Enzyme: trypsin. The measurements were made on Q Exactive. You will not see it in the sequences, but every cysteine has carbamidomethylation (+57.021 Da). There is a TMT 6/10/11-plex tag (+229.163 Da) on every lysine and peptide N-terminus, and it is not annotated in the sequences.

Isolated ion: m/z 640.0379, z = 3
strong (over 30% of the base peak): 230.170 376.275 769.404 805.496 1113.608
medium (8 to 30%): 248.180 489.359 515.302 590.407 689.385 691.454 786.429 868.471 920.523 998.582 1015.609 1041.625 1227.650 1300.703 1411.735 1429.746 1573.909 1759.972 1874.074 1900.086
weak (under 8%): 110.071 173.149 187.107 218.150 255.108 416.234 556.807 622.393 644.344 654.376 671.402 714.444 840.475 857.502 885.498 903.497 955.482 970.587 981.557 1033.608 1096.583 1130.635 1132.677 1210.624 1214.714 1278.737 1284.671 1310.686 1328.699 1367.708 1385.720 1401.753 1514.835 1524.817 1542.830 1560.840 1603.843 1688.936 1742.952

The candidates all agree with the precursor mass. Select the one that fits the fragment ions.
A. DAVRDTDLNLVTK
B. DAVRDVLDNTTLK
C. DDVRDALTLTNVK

B
The number of matched b and y ions is 8 for A, 20 for B and 3 for C.

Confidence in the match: 0.99
Ions assigned:
230.170 → whole tag
376.275 → y(1)
416.234 → b(2)
489.359 → y(2)
515.302 → b(3)
590.407 → y(3)
654.376 → b(4)-NH3
671.402 → b(4)
691.454 → y(4)
769.404 → b(5)-NH3
786.429 → b(5)
805.496 → y(5)
857.502 → a(6)
868.471 → b(6)-NH3
885.498 → b(6)
903.497 → y(6)-NH3
920.523 → y(6)
970.587 → a(7)
981.557 → b(7)-NH3
998.582 → b(7)
1033.608 → y(7)
1096.583 → b(8)-NH3
1113.608 → b(8)
1132.677 → y(8)
1210.624 → b(9)-NH3
1227.650 → b(9)
1300.703 → a(10)
1310.686 → b(10)-H2O
1328.699 → b(10)
1401.753 → a(11)
1411.735 → b(11)-H2O
1429.746 → b(11)
1514.835 → a(12)
1524.817 → b(12)-H2O
1542.830 → b(12)
1573.909 → y(12)